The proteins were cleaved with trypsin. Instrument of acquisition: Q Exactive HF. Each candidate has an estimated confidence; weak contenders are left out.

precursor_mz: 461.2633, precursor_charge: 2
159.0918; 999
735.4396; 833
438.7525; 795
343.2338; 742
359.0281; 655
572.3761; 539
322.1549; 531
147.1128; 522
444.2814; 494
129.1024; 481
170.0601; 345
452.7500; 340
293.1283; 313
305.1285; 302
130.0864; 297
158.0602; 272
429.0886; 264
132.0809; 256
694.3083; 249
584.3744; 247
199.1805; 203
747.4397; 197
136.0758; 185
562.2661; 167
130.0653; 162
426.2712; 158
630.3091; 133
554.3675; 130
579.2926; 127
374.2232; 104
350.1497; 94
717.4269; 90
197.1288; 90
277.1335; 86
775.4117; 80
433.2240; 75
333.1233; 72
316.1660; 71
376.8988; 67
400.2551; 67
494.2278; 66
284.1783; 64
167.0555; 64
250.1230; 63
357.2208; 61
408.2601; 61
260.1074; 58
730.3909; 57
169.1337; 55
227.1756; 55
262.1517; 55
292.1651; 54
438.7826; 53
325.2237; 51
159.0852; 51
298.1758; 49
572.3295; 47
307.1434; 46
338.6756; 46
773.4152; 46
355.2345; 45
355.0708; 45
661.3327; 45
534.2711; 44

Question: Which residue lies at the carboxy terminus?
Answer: Lysine, written K.

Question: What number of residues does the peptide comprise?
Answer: 7 residues long.

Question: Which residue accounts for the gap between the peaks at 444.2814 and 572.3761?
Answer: gap=128.0947; residue=lysine (K); residue mass=128.0950

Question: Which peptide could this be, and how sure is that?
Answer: WYKTPVK
Chance of being right: 99%

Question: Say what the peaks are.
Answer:
  129.1024 y1-H2O
  130.0864 y1-NH3
  136.0758 Y immonium
  147.1128 y1
  159.0918 W immonium
  169.1337 internal PV-CO
  197.1288 internal PV
  292.1651 internal YK
  298.1758 internal TPV
  322.1549 a2
  325.2237 y3-H2O
  338.6756 b5++
  343.2338 y3
  350.1497 b2
  426.2712 y4-H2O
  444.2814 y4
  452.7500 parent-NH3++
  554.3675 y5-H2O
  562.2661 b4-NH3
  572.3761 y5
  579.2926 b4
  717.4269 y6-H2O
  735.4396 y6
  775.4117 b6

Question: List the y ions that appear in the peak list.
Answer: y1, y3, y4, y5 and y6.

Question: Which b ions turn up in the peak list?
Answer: b2, b4, b5 and b6.

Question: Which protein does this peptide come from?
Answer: Chitin binding protein (Lp19_3099, A0A0G9FH93, Lactiplantibacillus plantarum), residues 101 to 107 (shared; other genes: 1).